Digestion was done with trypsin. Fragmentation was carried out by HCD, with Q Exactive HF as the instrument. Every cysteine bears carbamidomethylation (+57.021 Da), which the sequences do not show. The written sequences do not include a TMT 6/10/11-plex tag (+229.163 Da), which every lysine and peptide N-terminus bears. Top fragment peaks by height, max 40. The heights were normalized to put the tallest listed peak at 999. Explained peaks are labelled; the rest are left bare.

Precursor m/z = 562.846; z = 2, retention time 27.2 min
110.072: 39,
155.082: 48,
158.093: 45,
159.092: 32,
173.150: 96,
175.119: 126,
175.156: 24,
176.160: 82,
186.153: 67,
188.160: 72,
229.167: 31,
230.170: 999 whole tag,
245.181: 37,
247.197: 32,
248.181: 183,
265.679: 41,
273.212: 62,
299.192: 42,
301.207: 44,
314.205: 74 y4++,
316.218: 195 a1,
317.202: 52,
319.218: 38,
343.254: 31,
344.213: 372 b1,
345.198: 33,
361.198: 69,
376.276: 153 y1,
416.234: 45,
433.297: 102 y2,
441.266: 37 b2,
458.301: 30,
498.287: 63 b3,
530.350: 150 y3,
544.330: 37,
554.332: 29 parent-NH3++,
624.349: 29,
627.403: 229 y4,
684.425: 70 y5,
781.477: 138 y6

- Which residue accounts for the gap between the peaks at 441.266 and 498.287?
  For a gap of 57.021, the match is glycine (G), with residue mass 57.021.

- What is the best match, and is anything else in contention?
  1. NPGPPGK | near certain

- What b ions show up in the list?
  b1, b2 and b3.

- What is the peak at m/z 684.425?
  The peak at m/z 684.425 belongs to y5, i.e. the last 5 residues (GPPGK), charge 1+.

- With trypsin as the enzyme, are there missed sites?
  Zero missed sites.